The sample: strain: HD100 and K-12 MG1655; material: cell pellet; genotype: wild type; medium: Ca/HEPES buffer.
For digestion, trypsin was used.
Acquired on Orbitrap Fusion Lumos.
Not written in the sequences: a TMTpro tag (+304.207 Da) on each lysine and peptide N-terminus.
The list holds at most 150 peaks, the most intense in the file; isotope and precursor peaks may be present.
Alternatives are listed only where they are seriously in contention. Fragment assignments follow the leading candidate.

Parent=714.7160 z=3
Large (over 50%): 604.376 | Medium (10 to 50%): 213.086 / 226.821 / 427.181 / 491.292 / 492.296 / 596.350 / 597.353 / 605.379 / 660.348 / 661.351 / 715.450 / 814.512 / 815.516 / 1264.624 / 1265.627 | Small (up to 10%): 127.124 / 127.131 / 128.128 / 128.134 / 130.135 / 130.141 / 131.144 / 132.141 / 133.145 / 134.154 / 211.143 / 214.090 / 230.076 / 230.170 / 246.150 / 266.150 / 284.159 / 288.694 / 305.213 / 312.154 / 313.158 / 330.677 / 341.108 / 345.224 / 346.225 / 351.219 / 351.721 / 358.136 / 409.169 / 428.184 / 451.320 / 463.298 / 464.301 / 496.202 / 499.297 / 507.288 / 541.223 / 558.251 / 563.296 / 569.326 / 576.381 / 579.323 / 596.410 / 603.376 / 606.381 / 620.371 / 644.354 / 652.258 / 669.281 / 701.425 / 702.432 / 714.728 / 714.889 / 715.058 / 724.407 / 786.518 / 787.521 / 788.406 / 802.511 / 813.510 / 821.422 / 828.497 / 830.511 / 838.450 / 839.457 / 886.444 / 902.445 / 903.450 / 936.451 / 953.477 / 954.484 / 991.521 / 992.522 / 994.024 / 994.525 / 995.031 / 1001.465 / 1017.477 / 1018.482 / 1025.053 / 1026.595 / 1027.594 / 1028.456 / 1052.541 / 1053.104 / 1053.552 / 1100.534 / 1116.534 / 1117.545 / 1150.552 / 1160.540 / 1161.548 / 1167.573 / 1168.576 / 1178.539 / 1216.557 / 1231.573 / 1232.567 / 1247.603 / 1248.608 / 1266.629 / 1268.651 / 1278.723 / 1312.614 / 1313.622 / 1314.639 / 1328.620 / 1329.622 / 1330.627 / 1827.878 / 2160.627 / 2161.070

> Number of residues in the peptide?
16 residues in total.

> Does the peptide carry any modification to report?
Reportable modification: yes; oxidation on M13.

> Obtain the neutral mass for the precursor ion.
Result 2141.126 Da; calc: (m/z − 1.00728) × 3.

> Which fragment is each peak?
345.22 y3, 563.30 y5, 660.35 y6, 330.68 y6²⁺, 788.41 y7, 902.45 y8, 1017.48 y9, 1116.53 y10, 1231.57 y11, 1328.62 y12, 491.29 b1, 604.38 b2, 701.43 b3, 814.51 b4, 1026.60 b6, 499.30 y5-CH4SO, 596.35 y6-CH4SO, 724.41 y7-CH4SO, 838.45 y8-CH4SO, 953.48 y9-CH4SO, 1052.54 y10-CH4SO, 1167.57 y11-CH4SO, 1264.62 y12-CH4SO, 463.30 a1, 576.38 a2, 786.52 a4, 211.14 internal IP, 213.09 internal PD, 230.08 internal DN, 312.15 internal PDV, 358.14 internal DNQ, 427.18 internal PDVD, 541.22 internal PDVDN, 669.28 internal PDVDNQ, 305.21 cleaved tag, 127.12 tag reporter, 127.13 tag reporter, 128.13 tag reporter, 128.13 tag reporter, 130.14 tag reporter, 130.14 tag reporter, 131.14 tag reporter, 132.14 tag reporter, 133.15 tag reporter, 134.15 tag reporter, 214.09 internal PD iso1, 313.16 internal PDV iso1, 346.23 y3 iso1, 428.18 internal PDVD iso1, 464.30 a1 iso1, 492.30 b1 iso1, 597.35 y6-CH4SO iso1, 605.38 b2 iso1, 606.38 b2 iso2, 661.35 y6 iso1, 702.43 b3 iso1, 787.52 a4 iso1, 815.52 b4 iso1, 839.46 y8-CH4SO iso1, 903.45 y8 iso1, 954.48 y9-CH4SO iso1, 1018.48 y9 iso1, 1027.59 b6 iso1, 1053.55 y10-CH4SO iso1, 1117.55 y10 iso1, 1168.58 y11-CH4SO iso1, 1232.57 y11 iso1, 1265.63 y12-CH4SO iso1, 1266.63 y12-CH4SO iso2, 1329.62 y12 iso1, 1330.63 y12 iso2

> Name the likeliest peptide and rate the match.
  WIPIPDVDNQPAM(+15.99)GLR	99%